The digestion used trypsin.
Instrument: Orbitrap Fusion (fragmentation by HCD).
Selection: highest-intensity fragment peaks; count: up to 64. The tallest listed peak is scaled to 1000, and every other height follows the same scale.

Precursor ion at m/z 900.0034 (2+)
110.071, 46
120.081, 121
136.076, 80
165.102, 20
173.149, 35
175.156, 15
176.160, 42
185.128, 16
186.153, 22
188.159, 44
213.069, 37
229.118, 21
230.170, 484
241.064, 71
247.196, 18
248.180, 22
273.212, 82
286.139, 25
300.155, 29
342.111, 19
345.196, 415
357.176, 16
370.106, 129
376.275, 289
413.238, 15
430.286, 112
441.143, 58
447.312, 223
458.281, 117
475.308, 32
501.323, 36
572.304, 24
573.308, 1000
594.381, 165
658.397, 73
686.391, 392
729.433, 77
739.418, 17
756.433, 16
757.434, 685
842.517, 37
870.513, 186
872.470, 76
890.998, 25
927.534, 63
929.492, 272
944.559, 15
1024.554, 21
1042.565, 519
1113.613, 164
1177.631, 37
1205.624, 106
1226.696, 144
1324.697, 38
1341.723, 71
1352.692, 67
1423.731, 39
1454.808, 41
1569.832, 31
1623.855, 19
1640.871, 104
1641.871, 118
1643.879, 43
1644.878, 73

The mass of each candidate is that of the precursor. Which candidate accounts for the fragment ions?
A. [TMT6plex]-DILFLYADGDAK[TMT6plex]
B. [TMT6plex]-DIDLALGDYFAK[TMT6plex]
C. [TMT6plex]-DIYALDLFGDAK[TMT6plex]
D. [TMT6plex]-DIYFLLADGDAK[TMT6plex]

Answer: B

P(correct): 0.99
Fragment annotation: b3 at 573.308, b5 at 757.434, b8 at 1042.565, cleaved tag at 230.170, b1 at 345.196, b4 at 686.391, y1 at 376.275, y6 at 929.492, y2 at 447.312, b6 at 870.513, y3 at 594.381, y8 at 1113.613, y9 at 1226.696, immonium F at 120.081, b2 at 458.281, a2 at 430.286, b9 at 1205.624, immonium Y at 136.076, a5 at 729.433, y5 at 872.470, a4 at 658.397, y10 at 1341.723, b10 at 1352.692, b7 at 927.534, y11 at 1454.808, b11 at 1423.731, y10-NH3 at 1324.697, a6 at 842.517, a9 at 1177.631, int DLA at 300.155, int LGD at 286.139, p-H2O^2 at 890.998, b8-H2O at 1024.554, int ID at 229.118, b5-H2O at 739.418, int LA at 185.128, int ALGD at 357.176, int IDLA at 413.238